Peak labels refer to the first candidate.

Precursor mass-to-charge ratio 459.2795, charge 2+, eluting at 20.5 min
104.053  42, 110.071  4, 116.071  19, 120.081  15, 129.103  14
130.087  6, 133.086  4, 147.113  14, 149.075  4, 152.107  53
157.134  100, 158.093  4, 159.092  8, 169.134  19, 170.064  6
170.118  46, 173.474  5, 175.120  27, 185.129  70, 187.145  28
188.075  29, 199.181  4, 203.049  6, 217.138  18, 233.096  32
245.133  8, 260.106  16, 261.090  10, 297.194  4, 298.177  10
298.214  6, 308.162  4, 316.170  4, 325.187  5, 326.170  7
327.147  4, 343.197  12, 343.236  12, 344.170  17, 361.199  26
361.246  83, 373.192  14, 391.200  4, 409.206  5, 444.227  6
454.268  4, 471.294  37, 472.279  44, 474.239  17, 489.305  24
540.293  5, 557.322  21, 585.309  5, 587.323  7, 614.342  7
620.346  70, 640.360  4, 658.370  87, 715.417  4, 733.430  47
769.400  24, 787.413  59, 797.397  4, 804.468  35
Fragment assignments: 157.134 [a2+], 361.246 [y2+], 620.346 [y4+], 185.129 [b2+], 733.430 [y5+], 472.279 [y3-NH3+], 104.053 [immonium M], 471.294 [y3-H2O+], 804.468 [y6+], 489.305 [y3+], 217.138 [internal-LM-CO], 474.239 [internal-MQK[+86.0368]], 260.106 [internal-MQ], 373.192 [internal-LMQ], 129.103 [y1-H2O+], 147.113 [y1+], 343.236 [y2-H2O+], 343.197 [internal-QK[+86.0368]], 245.133 [internal-LM], 587.323 [internal-LMQK[+86.0368]], 298.214 [b3+], 130.087 [y1-NH3+], 444.227 [internal-ALMQ], 540.293 [b5-NH3+], 316.170 [internal-ALM]
Assignment: LALMQK[+86.0368]K (prob. 0.90)
Molecular formula: C41H76N10O11S | Calculated monoisotopic mass: 916.5416 Da | Mass error: +3.1 ppm | Matched intensity: 53% | Residues whose order the peaks leave open: none

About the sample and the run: The analysed material came from Mus musculus. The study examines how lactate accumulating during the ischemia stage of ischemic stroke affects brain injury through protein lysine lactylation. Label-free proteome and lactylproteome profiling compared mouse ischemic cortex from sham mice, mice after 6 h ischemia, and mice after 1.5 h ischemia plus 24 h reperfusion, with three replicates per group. Digestion: trypsin. Measured on Q Exactive Plus (HCD).